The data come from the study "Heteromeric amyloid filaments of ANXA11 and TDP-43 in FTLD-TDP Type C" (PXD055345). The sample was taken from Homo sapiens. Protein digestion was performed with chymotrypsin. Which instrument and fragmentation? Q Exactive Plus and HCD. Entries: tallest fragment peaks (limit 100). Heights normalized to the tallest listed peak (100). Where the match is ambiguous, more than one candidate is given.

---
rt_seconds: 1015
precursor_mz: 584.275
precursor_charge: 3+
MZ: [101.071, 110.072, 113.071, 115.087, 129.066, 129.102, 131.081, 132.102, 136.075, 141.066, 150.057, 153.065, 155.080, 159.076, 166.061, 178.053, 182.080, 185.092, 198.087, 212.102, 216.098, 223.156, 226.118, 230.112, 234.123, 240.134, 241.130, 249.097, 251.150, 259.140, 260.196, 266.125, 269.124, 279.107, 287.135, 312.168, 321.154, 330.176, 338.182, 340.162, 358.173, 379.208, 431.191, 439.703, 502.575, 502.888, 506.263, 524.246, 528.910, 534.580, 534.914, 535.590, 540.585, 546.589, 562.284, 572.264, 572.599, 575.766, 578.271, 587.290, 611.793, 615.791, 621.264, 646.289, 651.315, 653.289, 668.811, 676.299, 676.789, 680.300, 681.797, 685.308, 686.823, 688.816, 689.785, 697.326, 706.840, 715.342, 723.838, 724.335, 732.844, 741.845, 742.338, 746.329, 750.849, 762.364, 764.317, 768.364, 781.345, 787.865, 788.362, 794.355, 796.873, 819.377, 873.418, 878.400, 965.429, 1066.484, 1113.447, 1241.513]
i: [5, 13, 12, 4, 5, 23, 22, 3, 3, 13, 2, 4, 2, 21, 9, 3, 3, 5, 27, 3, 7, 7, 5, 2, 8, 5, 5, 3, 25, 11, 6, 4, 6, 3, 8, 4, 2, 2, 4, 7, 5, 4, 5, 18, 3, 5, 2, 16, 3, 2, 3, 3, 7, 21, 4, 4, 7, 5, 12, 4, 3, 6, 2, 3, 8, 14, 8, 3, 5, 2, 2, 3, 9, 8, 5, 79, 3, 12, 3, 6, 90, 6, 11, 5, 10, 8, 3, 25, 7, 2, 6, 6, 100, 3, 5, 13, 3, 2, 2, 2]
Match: GTGAAGNRTSPQEGERY - 99%
Modified residues: none; Formula: C70H111N25O28; Monoisotopic mass: 1749.8030 Da; Share of listed intensity explained: 64%; Bond coverage: 14 of 16; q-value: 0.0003; Precursor neutral mass: 1749.803 Da; Residues the ladder does not order: G1-T2, G14-E15
Matched peaks: imm(Q) = 101.07; int GA = 129.07; a2+ = 131.08; imm(Y) = 136.08; b2-H2O+ = 141.07; b2+ = 159.08; y1+ = 182.08; int SP = 185.09; b3-H2O+ = 198.09; int TGA-H2O = 212.10; b3+ = 216.10; int PQ = 226.12; int TGA = 230.11; a4+ = 259.14; b4-H2O+ = 269.12; b4+ = 287.14; y2-NH3+ = 321.15; a5+ = 330.18; y2+ = 338.18; b5-H2O+ = 340.16; b5+ = 358.17; y7-NH3++ = 431.19; y7++ = 439.70; y4+ = 524.25; prec-H2O+++ = 578.27; y10++ = 611.79; y5+ = 653.29; y11++ = 668.81; y12-NH3++ = 688.82; y12++ = 697.33; y13-H2O++ = 723.84; y13-NH3++ = 724.34; y13++ = 732.84; y6-NH3+ = 764.32; y14++ = 768.36; y6+ = 781.35; y15-H2O++ = 787.87; y15-NH3++ = 788.36; y15++ = 796.87; b10+ = 873.42; y7+ = 878.40; y8+ = 965.43; y9+ = 1066.48